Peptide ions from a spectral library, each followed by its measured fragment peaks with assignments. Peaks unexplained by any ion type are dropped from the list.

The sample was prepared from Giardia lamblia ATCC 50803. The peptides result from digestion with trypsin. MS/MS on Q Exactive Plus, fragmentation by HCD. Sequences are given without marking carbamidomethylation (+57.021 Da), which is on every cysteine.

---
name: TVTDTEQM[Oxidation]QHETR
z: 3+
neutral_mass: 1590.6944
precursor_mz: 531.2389
moz: [110.071, 173.128, 175.119, 201.123, 217.081, 276.167, 300.118, 318.129, 405.208, 464.696, 542.272, 556.259, 579.749, 588.257, 645.773, 664.296, 670.325, 687.293, 696.295, 753.363, 817.359]
rel_int: [22, 100, 9, 19, 5, 15, 3, 3, 4, 3, 3, 9, 4, 11, 4, 18, 5, 9, 24, 3, 3]
annotation: ["imm. H", "a2+", "y1+", "b2+", "internal TD", "y2+", "internal TDT-H2O", "internal TDT", "y3+", "y7-NH3++", "y4+", "y9-CH4SO++", "y9-NH3++", "y9++", "y10++", "y11-CH4SO++", "y5+", "y11-H2O++", "y11++", "y6-CH4SO+", "y6+"]
Est. probability: 99%